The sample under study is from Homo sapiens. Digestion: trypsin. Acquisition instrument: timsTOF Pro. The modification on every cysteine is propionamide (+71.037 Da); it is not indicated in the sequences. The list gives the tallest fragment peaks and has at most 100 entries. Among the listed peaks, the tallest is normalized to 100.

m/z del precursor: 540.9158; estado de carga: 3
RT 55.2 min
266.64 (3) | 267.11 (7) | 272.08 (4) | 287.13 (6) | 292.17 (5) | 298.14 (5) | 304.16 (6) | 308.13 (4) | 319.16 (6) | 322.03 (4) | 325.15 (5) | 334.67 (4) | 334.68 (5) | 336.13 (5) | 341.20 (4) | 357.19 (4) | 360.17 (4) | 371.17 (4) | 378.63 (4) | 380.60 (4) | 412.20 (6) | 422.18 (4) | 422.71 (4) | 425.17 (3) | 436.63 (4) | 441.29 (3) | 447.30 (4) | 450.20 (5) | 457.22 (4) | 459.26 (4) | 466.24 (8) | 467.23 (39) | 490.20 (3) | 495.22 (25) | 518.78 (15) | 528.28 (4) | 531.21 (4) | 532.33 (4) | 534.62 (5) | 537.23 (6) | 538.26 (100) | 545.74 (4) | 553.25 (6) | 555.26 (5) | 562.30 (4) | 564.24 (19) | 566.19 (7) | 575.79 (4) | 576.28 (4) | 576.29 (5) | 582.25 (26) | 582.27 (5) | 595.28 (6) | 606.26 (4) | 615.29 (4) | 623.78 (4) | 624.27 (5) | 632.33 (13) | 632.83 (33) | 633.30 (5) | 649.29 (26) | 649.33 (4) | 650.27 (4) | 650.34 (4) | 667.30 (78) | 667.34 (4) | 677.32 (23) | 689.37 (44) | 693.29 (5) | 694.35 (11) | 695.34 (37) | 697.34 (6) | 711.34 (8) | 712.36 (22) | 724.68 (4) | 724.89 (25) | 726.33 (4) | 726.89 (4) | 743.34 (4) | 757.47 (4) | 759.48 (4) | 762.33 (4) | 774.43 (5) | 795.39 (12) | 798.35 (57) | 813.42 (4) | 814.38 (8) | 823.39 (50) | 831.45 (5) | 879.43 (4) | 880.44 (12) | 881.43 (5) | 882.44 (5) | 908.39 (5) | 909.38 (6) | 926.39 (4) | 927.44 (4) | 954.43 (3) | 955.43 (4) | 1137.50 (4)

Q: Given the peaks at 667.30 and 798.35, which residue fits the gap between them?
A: The two peaks differ by 131.05; this matches methionine (M), residue mass 131.04.

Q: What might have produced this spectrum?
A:
1) DLEHSLQMEAYER, 99%

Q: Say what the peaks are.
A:
304.16 y(2)
467.23 y(3)
538.26 y(4)
667.30 y(5)
798.35 y(6)
926.39 y(7)
495.22 b(4)
582.25 b(5)
695.34 b(6)
823.39 b(7)
412.20 b(7)^2+
954.43 b(8)
287.13 y(2)-17
450.20 y(3)-17
649.29 y(5)-18
650.27 y(5)-17
325.15 y(5)-18^2+
908.39 y(7)-18
909.38 y(7)-17
623.78 y(10)-17^2+
564.24 b(5)-18
677.32 b(6)-18
1137.50 b(10)-17
667.34 a(6)
267.11 EH internal
466.24 HSLQ internal
624.27 y(10)-17^2+ isotope
955.43 b(8) isotope

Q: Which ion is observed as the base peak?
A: The peak at m/z 538.26 comes from y(4), that is, the last 4 residues (AYER), charge 1+.

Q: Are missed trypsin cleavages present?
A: Missed cleavages: none.